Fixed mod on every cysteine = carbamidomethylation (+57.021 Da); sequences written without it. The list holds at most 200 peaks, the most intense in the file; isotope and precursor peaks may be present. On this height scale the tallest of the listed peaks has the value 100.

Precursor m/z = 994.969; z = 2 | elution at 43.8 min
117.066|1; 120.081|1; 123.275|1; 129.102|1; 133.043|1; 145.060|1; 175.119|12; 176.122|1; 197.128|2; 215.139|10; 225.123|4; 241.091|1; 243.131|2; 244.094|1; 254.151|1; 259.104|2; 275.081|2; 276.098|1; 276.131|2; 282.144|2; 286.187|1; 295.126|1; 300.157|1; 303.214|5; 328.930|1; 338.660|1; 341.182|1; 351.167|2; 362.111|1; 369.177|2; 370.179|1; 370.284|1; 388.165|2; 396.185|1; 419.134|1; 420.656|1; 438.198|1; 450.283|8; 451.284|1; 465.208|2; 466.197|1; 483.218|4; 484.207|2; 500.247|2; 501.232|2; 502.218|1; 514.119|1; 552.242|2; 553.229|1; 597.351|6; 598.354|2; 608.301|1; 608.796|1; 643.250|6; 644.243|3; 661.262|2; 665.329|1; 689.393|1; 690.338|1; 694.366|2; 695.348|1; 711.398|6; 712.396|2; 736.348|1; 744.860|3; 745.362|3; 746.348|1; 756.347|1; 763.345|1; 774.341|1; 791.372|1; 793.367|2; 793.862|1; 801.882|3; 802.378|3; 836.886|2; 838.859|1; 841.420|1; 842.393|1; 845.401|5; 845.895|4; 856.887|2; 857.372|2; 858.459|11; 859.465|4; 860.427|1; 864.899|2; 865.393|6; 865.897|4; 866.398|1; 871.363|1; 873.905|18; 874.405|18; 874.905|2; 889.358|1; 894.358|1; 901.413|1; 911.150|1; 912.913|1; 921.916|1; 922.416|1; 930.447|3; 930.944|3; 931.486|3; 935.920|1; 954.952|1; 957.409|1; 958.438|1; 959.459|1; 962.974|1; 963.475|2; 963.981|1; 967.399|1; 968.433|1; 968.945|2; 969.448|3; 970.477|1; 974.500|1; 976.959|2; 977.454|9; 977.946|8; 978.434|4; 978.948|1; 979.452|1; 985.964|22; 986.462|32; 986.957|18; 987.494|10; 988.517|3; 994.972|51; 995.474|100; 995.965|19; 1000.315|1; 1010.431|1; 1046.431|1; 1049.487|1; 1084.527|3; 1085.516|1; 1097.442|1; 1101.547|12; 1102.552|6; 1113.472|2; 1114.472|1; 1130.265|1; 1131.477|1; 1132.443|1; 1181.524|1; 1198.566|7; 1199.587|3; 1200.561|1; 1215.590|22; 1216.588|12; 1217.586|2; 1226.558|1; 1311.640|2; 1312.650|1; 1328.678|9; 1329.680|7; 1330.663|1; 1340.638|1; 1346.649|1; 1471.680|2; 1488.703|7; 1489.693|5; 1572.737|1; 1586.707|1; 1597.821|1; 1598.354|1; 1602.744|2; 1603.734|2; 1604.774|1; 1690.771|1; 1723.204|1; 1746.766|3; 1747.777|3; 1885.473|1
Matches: {"EIGSNCLNNEFNFFKR": 0.99}
Formula: C87H129N25O27S | Observed mass: 1987.923 Da
Ions assigned: [(117.066, "GS-CO internal"), (120.081, "imm F"), (133.043, "imm C(cam)"), (145.060, "GS internal"), (175.119, "y1"), (176.122, "y1 isotope"), (215.139, "a2"), (225.123, "b2-H2O"), (241.091, "GSN-H2O internal"), (243.131, "b2"), (244.094, "NE internal"), (259.104, "GSN internal"), (275.081, "NC internal"), (282.144, "b3-H2O"), (286.187, "y2-NH3"), (300.157, "b3"), (303.214, "y2"), (362.111, "SNC internal"), (369.177, "b4-H2O"), (370.179, "b4-H2O isotope"), (388.165, "NCL internal"), (419.134, "GSNC internal"), (450.283, "y3"), (451.284, "y3 isotope"), (483.218, "b5-H2O"), (484.207, "b5-NH3"), (501.232, "b5"), (597.351, "y4"), (598.354, "y4 isotope"), (608.301, "y9++"), (643.250, "b6-H2O"), (644.243, "b6-NH3"), (661.262, "b6"), (694.366, "y5-NH3"), (711.398, "y5"), (712.396, "y5 isotope"), (736.348, "y11-NH3++"), (744.860, "y11++"), (745.362, "y11++ isotope"), (746.348, "a7"), (756.347, "b7-H2O"), (774.341, "b7"), (793.367, "y12-NH3++"), (793.862, "y12-NH3++ isotope"), (801.882, "y12++"), (802.378, "y12++ isotope"), (836.886, "y13-NH3++"), (845.401, "y13++"), (858.459, "y6"), (859.465, "y6 isotope"), (864.899, "y14-H2O++"), (865.393, "y14-NH3++"), (865.897, "y14-NH3++ isotope"), (866.398, "y14-NH3++ 2nd isotope"), (871.363, "b8-NH3"), (873.905, "y14++"), (874.405, "y14++ isotope"), (874.905, "y14++ 2nd isotope"), (930.447, "y15++"), (930.944, "y15++ isotope"), (970.477, "y7-NH3"), (985.964, "prec-H2O++"), (986.462, "prec-NH3++"), (986.957, "prec-NH3++ isotope"), (987.494, "y7"), (994.972, "prec++"), (995.474, "prec++ isotope"), (1084.527, "y8-NH3"), (1101.547, "y8"), (1102.552, "y8 isotope"), (1113.472, "b10-H2O"), (1114.472, "b10-H2O isotope"), (1131.477, "b10"), (1198.566, "y9-NH3"), (1215.590, "y9"), (1216.588, "y9 isotope"), (1217.586, "y9 2nd isotope"), (1311.640, "y10-NH3"), (1312.650, "y10-NH3 isotope"), (1328.678, "y10"), (1329.680, "y10 isotope"), (1471.680, "y11-NH3"), (1488.703, "y11"), (1602.744, "y12")]

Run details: Sample details: run type: standard. For these spectra the fragmentation method was HCD. The peptides are synthetic standards.